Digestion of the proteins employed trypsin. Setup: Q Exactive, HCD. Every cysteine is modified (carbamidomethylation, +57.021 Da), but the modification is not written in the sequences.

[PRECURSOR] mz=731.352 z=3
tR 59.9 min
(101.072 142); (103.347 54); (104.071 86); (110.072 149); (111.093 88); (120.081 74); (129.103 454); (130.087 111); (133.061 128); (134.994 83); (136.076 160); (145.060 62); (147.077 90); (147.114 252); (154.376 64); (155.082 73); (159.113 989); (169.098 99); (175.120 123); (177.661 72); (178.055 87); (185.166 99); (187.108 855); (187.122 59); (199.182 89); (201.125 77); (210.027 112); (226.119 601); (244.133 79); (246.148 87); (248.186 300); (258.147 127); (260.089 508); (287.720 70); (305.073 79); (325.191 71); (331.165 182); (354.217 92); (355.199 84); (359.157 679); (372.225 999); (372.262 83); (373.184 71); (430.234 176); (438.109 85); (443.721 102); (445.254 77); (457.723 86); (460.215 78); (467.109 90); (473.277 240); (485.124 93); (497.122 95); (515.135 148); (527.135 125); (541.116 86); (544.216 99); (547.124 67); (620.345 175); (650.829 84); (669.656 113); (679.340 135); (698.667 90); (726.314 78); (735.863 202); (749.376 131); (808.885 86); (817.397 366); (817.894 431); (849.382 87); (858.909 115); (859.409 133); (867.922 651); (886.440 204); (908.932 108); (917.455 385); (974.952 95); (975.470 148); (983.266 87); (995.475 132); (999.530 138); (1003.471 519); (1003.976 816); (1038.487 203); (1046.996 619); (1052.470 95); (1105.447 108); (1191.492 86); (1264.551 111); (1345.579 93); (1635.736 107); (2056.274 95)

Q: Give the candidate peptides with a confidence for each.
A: VSGDVTYNGHYLHEFTPQK
Match confidence: 99%
Alternative assignments: none in contention

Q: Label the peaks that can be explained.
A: 101.07 = immonium Q, 110.07 = immonium H, 120.08 = immonium F, 129.10 = y1-H2O, 130.09 = y1-NH3, 136.08 = immonium Y, 145.06 = internal SG, 147.11 = y1, 159.11 = a2, 169.10 = b2-H2O, 187.11 = b2, 201.13 = internal VT, 226.12 = b3-H2O, 244.13 = b3, 258.15 = y2-NH3, 260.09 = internal SGD, 331.17 = a4, 354.22 = y3-H2O, 355.20 = y3-NH3, 359.16 = b4, 372.23 = y3, 443.72 = y7(2+), 473.28 = y4, 620.35 = y5, 735.86 = y12(2+), 749.38 = y6, 808.89 = y13-NH3(2+), 817.40 = y13(2+), 817.89 = y13(2+)+i, 858.91 = y14-H2O(2+), 859.41 = y14-NH3(2+), 867.92 = y14(2+), 886.44 = y7, 908.93 = y15-NH3(2+), 917.46 = y15(2+), 974.95 = y16(2+), 999.53 = y8, 1003.47 = y17(2+), 1003.98 = y17(2+)+i, 1038.49 = y18-NH3(2+), 1047.00 = y18(2+)